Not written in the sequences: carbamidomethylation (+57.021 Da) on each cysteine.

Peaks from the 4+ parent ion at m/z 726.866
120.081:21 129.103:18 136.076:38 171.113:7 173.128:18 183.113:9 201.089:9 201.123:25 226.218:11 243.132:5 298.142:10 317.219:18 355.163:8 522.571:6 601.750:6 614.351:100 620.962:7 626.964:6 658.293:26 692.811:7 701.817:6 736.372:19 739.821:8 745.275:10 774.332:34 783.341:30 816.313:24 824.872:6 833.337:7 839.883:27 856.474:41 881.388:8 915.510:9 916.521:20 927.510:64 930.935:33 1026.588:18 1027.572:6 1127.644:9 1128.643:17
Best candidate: RNDDEDAKEELYSLVTVAEIPAEGLK, 99%
Molecular formula: C125H202N32O47; Monoisotopic mass: 2903.4400 Da; Matched intensity: 80%; Cleavages seen: 13 of 25; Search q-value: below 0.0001; Organism: Solanum lycopersicum; Observed mass: 2903.435 Da
Fragment assignments:
120.081 21 ?
129.103 18 y1-H2O
136.076 38 imm. Y
171.113 7 int VA
173.128 18 int SL-CO
183.113 9 int SL-H2O
201.089 9 int AE
201.123 25 int SL
226.218 11 ?
243.132 5 int EL
298.142 10 int PAE
317.219 18 y3
355.163 8 int PAEG
522.571 6 ?
601.750 6 b10^2+
614.351 100 y6
620.962 7 ?
626.964 6 b16^3+
658.293 26 b11^2+
692.811 7 ?
701.817 6 ?
736.372 19 ?
739.821 8 b12^2+
745.275 10 b6
774.332 34 b13-H2O^2+
783.341 30 b13^2+
816.313 24 b7
824.872 6 ?
833.337 7 ?
839.883 27 b14^2+
856.474 41 y8
881.388 8 ?
915.510 9 ?
916.521 20 ?
927.510 64 y9
930.935 33 b16-H2O^2+
1026.588 18 y10
1027.572 6 ?
1127.644 9 y11
1128.643 17 ?

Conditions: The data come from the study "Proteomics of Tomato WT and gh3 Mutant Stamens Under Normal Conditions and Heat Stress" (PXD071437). The sample under study is from Solanum lycopersicum. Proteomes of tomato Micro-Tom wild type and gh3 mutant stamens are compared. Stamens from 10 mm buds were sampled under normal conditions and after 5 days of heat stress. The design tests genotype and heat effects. Experimental condition: strain: Micro-Tom; material: stamens from 10 mm floral buds. Digestion was done with trypsin. Mass spectrometer: Q Exactive.